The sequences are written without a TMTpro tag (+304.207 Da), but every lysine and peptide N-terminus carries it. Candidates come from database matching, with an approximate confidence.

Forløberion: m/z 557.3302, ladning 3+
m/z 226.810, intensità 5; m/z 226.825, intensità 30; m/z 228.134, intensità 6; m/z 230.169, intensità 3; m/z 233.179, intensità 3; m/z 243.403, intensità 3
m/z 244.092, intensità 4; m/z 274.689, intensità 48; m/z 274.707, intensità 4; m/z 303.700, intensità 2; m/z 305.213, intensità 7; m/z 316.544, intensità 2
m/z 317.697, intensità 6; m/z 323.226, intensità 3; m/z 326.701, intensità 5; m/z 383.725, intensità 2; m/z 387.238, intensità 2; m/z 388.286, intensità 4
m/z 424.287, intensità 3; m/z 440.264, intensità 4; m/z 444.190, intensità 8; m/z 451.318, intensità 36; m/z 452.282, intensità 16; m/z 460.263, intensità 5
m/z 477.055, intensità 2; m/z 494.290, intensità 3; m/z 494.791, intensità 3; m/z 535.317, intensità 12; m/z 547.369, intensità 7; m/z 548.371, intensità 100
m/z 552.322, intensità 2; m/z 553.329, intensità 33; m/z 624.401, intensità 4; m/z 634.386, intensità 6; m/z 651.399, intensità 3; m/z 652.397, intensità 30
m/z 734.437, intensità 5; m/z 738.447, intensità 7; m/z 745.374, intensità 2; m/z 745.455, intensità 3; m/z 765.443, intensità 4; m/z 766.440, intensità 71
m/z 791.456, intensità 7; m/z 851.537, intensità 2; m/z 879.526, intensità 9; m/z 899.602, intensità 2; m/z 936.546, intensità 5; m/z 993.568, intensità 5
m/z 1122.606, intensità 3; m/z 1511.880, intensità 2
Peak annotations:
228.134 → int(NL)
244.092 → int(GGE)
274.689 → y2++
305.213 → tag ion
424.287 → a1
451.318 → y1
452.282 → b1
535.317 → b2-H2O
548.371 → y2
553.329 → b2
624.401 → a3
634.386 → b3-H2O
652.397 → b3
734.437 → y4
738.447 → a4
766.440 → b4
791.456 → y5
879.526 → b5
936.546 → b6
993.568 → b7
1122.606 → b8
Leading candidate: FTVNLGGEPK
How sure: confident
Mods: only the fixed ones; Theoretical neutral mass: 1668.9696 Da; Precursor mass error: -0.5 ppm; Share of listed intensity explained: 77%; Backbone bonds with an ion: 9 of 9; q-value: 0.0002

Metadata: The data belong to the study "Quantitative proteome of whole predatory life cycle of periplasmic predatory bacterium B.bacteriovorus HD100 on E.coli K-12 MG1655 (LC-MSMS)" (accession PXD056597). The sample originates from Bdellovibrio bacteriovorus HD100. Proteolytic enzyme: trypsin. What were the spectra measured on? Orbitrap Fusion Lumos.